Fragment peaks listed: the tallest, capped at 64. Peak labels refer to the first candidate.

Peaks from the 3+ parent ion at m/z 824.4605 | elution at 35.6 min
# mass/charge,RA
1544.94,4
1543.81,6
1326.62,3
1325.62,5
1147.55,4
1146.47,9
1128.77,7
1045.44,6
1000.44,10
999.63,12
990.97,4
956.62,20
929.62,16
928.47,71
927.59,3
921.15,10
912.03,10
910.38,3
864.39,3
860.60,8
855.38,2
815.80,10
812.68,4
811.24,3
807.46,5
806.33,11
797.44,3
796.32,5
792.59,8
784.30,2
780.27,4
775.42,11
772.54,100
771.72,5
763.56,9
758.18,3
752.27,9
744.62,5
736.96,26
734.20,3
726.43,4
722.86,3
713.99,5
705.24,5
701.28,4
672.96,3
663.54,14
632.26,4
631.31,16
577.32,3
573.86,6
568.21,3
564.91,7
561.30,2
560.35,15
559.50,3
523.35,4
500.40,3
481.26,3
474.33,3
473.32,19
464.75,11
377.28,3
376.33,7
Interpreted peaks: y1 +K(tmt) at 376.33 | y2 +P at 473.32 | y3 +S at 560.35 | y4 +A at 631.31 | y5 +L at 744.62 | y7 +PS at 928.47 | y8 +A at 999.63 | y8^2 at 500.40 | y12 at 1325.62 | y12^2 at 663.54 | y13^2 +T at 713.99 | y16^2 +PPV at 860.60 | b2 +(tmt)-NH at 481.26 | b3 +S at 568.21 | b5 +PS at 752.27 | b8 +PPV at 1045.44 | b8^2 at 523.35 | b9 +T at 1146.47 | b9^2 at 573.86 | b11^2 +PT at 672.96 | b12^2 +G at 701.28 | b13^2 +A at 736.96 | b14 +A at 1543.81 | b14^2 at 772.54 | b16^2 +PS at 864.39 | b17^2 +L at 921.15 | b18^2 +A at 956.62 | y5-H2O at 726.43 | b17-H2O^2 at 912.03 | y7^2 or b7-H2O^2 at 464.75 | y14^2 or b14-H2O^2 at 763.56 | y2 iso1 at 474.33 | y3 iso1 at 561.30 | y4 iso1 at 632.26 | y7 iso1 at 929.62 | b9 iso1 at 1147.55 | b14 iso1 at 1544.94
Peptide: (tmt)-NHSPSPPVTPTGAAPSLASPK(tmt) (prob. 0.99)
Modifications: a TMT 6/10/11-plex tag on the N-terminus and a TMT 6/10/11-plex tag on K21
Intensity explained: 78%
Backbone bonds with an ion: 14 of 20
From protein: NHS-like protein 1 (NHSL1, Q5SYE7)
Species: Homo sapiens
Measured neutral mass: 2470.360 Da
Order not fixed by the main ion series: N1-H2, P4-S5, P6-V8, P10-T11, P15-S16

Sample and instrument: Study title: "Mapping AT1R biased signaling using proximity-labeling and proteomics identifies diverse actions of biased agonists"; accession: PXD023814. This sample is of Homo sapiens origin. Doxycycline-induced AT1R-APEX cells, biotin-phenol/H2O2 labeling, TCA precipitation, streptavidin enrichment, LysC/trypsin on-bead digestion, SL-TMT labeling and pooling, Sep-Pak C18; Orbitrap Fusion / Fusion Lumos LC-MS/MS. Sample conditions: material: cells (streptavidin-enriched proximity-labeled proteins); genotype: doxycycline-inducible AT1R-APEX overexpression; extract: biotin-streptavidin enrichment; method: TMT multiplexed labeling, Orbitrap. The proteins had been digested by trypsin. Fragmentation type: CID. Fragment masses are of low resolution, good to about 0.5 m/z.